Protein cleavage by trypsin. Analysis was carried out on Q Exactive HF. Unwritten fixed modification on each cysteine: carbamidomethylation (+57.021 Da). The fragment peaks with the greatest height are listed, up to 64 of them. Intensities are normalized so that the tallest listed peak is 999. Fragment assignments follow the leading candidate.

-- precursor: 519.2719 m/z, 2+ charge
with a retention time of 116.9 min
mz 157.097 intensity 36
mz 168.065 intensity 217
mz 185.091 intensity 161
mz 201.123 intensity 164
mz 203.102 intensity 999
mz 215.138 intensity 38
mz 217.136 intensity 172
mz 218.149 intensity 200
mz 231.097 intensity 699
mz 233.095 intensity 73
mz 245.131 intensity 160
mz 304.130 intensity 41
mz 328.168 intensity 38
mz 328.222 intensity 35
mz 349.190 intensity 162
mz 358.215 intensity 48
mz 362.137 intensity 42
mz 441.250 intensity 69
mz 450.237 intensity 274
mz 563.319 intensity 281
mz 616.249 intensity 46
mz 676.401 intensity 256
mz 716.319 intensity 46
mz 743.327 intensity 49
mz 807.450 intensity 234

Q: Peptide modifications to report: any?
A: None to report.

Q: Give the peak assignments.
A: y2 +AK at 218.149; y3 +M at 349.190; y4 +T at 450.237; y5 +L at 563.319; y6 +L at 676.401; y7 +M at 807.450; b2 +TE at 231.097; b3 +M at 362.137; y2-NH3 at 201.123; a2 at 203.102; int(LT) at 215.138; int(ML-CO) at 217.136; int(TM) at 233.095; int(ML) at 245.131; int(TMA) at 304.130; int(LLT) at 328.222; int(MLL) at 358.215

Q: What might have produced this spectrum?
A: {"TEMLLTMAK": 0.99}

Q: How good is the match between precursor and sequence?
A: From the calculated m/z, 519.2721, an error of -0.4 ppm follows.

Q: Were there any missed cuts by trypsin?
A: Missed cleavages: none.

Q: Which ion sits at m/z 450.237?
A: Ion: y4. m/z: 450.237. Corresponds to the last 4 residues (TMAK), charge 1+.